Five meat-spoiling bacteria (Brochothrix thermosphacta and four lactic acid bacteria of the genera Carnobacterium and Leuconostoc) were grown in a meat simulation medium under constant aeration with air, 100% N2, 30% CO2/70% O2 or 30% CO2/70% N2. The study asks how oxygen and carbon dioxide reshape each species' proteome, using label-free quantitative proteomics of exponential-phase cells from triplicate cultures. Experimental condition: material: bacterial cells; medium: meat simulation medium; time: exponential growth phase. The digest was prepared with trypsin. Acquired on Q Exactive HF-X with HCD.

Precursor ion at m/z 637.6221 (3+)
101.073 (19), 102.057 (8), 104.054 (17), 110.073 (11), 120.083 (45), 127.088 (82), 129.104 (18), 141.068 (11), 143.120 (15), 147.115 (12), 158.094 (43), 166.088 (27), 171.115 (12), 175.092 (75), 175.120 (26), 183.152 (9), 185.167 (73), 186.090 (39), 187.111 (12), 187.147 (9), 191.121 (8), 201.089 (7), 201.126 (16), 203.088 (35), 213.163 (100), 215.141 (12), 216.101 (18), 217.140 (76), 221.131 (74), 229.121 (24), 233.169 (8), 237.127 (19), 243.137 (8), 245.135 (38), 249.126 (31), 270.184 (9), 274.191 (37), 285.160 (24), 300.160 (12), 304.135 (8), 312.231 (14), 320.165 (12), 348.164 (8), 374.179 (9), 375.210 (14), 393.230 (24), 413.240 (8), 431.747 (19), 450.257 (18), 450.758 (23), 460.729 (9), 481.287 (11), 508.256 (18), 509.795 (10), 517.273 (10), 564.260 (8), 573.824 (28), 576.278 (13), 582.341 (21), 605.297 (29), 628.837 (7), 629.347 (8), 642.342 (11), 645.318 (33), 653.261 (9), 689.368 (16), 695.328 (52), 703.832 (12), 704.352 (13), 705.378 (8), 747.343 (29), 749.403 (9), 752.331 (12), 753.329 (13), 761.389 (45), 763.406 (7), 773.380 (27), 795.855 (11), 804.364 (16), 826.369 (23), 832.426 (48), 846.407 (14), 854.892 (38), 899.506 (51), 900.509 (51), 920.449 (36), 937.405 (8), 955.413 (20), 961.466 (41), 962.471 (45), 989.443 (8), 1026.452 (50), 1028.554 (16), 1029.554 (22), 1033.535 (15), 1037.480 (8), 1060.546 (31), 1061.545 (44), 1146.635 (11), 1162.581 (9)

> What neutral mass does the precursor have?
The neutral mass is 1909.844 Da, from (m/z − 1.00728) × 3.

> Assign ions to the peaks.
175.120 y1; 393.230 y3; 508.256 y4; 645.318 y5; 773.380 y6; 920.449 y7; 460.729 y7++; 1033.535 y8; 517.273 y8++; 1162.581 y9; 703.832 y11++; 747.343 y12++; 804.364 y13++; 854.892 y14++; 203.088 b2; 304.135 b3; 158.094 y1-NH3; 795.855 y13-NH3++; 175.092 a2; 101.073 Q immonium; 102.057 E immonium; 104.054 M immonium; 110.073 H immonium; 120.083 F immonium

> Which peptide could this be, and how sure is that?
AMTNSDEELFQHDFAR 0.99

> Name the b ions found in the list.
b2 and b3.

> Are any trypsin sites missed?
Zero missed sites.

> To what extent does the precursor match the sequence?
The expected m/z is 637.6161, making the error +9.4 ppm.